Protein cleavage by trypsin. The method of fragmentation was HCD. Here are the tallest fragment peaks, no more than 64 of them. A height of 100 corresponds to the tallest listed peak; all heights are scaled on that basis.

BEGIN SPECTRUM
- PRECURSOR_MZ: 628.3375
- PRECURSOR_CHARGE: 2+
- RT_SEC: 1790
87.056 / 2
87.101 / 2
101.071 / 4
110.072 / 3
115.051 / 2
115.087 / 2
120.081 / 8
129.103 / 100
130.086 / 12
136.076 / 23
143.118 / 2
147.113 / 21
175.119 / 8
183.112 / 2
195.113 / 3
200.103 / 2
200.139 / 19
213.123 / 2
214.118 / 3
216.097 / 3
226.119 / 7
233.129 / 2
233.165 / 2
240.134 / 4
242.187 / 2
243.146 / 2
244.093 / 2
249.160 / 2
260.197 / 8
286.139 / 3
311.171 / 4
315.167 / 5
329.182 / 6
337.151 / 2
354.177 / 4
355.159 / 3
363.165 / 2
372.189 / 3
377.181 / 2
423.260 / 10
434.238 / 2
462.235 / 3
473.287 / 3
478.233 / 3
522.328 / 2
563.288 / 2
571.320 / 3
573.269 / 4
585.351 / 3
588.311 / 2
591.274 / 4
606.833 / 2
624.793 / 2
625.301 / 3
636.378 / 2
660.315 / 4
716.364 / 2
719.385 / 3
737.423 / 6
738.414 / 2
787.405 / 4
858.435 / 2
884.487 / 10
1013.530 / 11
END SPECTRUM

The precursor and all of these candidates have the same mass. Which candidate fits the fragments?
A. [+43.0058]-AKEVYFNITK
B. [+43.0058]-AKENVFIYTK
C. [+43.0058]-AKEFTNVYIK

Candidate C. Number of matched b and y ions: 7 for A, 7 for B and 12 for C.

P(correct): 99%
Explained peaks: 87.056 = a1, 115.051 = b1, 120.081 = imm(F), 129.103 = y1-H2O, 130.086 = y1-NH3, 136.076 = imm(Y), 147.113 = y1, 226.119 = b2-NH3, 242.187 = y2-H2O, 243.146 = b2, 260.197 = y2, 315.167 = int(TNV), 354.177 = b3-H2O, 355.159 = b3-NH3, 363.165 = int(FTN), 372.189 = b3, 377.181 = int(NVY), 423.260 = y3, 434.238 = y7-NH3++, 462.235 = int(FTNV), 478.233 = int(TNVY), 522.328 = y4, 571.320 = y9++, 636.378 = y5, 737.423 = y6, 884.487 = y7, 1013.530 = y8